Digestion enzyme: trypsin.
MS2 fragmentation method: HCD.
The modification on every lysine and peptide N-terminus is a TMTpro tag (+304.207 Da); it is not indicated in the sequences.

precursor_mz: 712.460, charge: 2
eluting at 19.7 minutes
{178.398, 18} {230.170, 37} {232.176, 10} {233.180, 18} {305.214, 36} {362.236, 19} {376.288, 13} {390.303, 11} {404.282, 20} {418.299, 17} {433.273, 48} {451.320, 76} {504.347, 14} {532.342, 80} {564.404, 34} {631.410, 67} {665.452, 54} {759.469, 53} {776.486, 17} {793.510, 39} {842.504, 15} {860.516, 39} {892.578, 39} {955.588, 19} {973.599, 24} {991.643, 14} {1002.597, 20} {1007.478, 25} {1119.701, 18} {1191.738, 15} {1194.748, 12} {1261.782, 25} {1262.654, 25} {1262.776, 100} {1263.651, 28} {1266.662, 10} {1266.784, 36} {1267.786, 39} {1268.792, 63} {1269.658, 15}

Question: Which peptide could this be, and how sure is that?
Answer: GAVVQTLK
Probability correct: 0.99

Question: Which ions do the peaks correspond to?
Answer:
  451.320 y1
  564.404 y2
  665.452 y3
  793.510 y4
  892.578 y5
  991.643 y6
  362.236 b1
  433.273 b2
  532.342 b3
  631.410 b4
  759.469 b5
  860.516 b6
  973.599 b7
  776.486 y4-17
  842.504 b6-18
  955.588 b7-18
  504.347 a3
  305.214 cleaved tag

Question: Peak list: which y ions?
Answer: y1, y2, y3, y4, y5 and y6.

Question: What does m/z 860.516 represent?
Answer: m/z 860.516 is labelled b6, which refers to the first 6 residues (GAVVQT), charge 1+.

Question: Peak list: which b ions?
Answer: b1, b2, b3, b4, b5, b6 and b7.

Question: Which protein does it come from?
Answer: SWI5-dependent HO expression protein 3 (SHE3, P38272), residues 283 to 290.